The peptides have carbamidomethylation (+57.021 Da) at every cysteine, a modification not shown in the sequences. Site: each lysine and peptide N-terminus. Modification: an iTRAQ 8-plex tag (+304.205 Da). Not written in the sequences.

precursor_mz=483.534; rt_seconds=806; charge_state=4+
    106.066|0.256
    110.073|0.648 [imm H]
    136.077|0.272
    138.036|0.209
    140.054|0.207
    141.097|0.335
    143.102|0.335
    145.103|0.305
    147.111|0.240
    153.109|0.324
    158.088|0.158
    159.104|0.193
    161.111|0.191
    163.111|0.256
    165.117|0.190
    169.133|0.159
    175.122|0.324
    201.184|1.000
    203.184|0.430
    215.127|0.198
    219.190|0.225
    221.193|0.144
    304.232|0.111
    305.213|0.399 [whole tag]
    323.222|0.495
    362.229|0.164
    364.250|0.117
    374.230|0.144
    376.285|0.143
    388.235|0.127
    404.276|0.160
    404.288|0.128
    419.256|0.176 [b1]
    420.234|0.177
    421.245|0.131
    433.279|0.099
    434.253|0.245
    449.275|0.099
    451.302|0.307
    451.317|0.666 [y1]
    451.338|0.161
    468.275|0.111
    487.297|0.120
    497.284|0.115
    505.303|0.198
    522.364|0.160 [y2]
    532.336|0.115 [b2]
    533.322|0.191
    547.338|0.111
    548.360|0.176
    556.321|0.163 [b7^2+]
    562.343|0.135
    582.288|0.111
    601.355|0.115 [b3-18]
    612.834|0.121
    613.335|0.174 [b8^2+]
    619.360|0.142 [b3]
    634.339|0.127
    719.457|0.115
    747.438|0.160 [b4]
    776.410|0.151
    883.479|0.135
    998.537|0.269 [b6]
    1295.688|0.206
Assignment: NLSQHNLNALAK, confident, 99%
Modifications: only the fixed ones; Elemental formula: C70[13C]14H143N25[15N]2O24; Monoisotopic mass: 1930.1210 Da; Explained intensity: 23%; Bond coverage: 9 of 11; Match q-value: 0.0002; Order not shown by the fragments: H5-N6, A9-L10

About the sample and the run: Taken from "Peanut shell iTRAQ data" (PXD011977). Organism(s): Arachis hypogaea. Recorded for this sample: run type: fraction series; material: shell; extract: high-pH reversed-phase peptide fraction; itraq channels: mixed treatment conditions. Digestion enzyme: trypsin. The instrument was TripleTOF 5600.